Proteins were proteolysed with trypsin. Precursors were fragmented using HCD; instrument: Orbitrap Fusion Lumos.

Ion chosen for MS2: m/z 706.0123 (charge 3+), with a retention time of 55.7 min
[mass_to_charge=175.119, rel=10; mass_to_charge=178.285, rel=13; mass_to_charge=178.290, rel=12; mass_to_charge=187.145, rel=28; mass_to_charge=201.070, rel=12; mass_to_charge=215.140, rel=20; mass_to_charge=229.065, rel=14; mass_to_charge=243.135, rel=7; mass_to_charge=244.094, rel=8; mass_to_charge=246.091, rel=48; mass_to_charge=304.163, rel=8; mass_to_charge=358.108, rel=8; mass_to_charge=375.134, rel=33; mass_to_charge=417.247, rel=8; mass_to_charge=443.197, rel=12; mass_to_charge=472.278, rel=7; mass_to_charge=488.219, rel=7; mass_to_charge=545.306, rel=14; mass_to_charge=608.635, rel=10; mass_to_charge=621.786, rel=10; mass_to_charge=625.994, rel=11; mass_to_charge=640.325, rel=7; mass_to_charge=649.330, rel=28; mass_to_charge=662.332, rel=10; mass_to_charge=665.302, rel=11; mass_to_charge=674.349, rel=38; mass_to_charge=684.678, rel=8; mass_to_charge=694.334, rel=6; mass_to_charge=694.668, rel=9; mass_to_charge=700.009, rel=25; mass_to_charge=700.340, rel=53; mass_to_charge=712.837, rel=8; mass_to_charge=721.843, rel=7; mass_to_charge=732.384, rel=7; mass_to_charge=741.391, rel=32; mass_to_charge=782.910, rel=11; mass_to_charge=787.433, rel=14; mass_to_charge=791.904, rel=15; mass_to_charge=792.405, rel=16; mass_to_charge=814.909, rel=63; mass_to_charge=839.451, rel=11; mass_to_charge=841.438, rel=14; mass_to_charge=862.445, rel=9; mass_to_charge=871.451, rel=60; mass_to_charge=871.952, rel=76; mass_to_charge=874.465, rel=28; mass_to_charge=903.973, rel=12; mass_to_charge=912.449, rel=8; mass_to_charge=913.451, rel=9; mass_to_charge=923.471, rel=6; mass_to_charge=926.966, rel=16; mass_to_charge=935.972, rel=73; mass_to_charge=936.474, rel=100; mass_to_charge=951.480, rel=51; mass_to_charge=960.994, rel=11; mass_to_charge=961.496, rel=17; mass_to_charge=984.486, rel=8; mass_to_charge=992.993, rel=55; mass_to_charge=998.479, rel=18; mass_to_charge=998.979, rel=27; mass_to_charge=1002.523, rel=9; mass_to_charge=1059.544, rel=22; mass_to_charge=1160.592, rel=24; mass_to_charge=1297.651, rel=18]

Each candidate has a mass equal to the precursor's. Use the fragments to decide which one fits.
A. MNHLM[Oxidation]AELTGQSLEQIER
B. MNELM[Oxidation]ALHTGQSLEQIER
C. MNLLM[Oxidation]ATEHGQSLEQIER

B

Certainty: 99%
Fragment ions: y1 = 175.119, internal EL-CO = 215.140, b2-NH3 = 229.065, internal EL = 243.135, internal NE = 244.094, b2 = 246.091, y2 = 304.163, b3-NH3 = 358.108, b3 = 375.134, y3 = 417.247, b4 = 488.219, y4 = 545.306, b11^2 = 621.786, y11-H2O^2 = 640.325, y11^2 = 649.330, y17^3 = 662.332, b12^2 = 665.302, y5 = 674.349, precursor-CH4SO^3 = 684.678, precursor-H2O^3 = 700.009, precursor-NH3^3 = 700.340, b13-H2O^2 = 712.837, b13^2 = 721.843, y13-H2O^2 = 732.384, y13^2 = 741.391, y14-CH4SO^2 = 782.910, y6 = 787.433, y14^2 = 814.909, y15-CH4SO^2 = 839.451, y15-H2O^2 = 862.445, y15^2 = 871.451, y15^2 13C = 871.952, y7 = 874.465, y16-CH4SO^2 = 903.973, y16-H2O^2 = 926.966, y16^2 = 935.972, y16^2 13C = 936.474, y17-CH4SO^2 = 960.994, y17-CH4SO^2 13C = 961.496, y17-NH3^2 = 984.486, y17^2 = 992.993, y8 = 1002.523, y9 = 1059.544, y10 = 1160.592, y11 = 1297.651